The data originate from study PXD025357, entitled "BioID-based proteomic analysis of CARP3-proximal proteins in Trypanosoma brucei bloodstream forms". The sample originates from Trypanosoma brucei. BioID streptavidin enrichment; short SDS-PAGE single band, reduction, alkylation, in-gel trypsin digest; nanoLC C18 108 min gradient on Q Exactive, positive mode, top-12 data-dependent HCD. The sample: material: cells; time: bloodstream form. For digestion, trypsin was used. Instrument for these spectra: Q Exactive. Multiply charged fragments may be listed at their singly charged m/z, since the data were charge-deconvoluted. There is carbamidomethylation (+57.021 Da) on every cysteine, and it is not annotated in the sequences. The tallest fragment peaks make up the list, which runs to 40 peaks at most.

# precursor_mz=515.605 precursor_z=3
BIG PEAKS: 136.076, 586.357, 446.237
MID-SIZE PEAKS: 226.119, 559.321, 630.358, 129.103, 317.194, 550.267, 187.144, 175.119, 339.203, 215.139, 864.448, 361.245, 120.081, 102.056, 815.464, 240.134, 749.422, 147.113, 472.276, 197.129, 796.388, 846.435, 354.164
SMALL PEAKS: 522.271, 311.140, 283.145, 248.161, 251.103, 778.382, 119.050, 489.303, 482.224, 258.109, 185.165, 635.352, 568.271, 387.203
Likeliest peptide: EKFYIDYPQLTK
P(correct): 0.99
Theoretical neutral mass: 1543.7922 Da; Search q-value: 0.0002; From protein: Pyruvate kinase 2 (PYK2, P30616); Order not fixed by the main ion series: E1-Y4
Marked peaks: immonium Y (136.076), y(5) (586.357), internal-PQ (226.119), y(1)-H2O (129.103), b(4)-H2O (550.267), internal-LT-CO (187.144), internal-PQL (339.203), internal-LT (215.139), y(7) (864.448), y(3) (361.245), immonium F (120.081), a(1) (102.056), b(2)-H2O (240.134), y(6) (749.422), y(1) (147.113), y(4)-NH3 (472.276), internal-LT-H2O (197.129), b(6) (796.388), y(7)-H2O (846.435), internal-FY (311.140), internal-FY-CO (283.145), y(2) (248.161), b(6)-H2O (778.382), y(4) (489.303), b(4) (568.271), b(3)-H2O (387.203)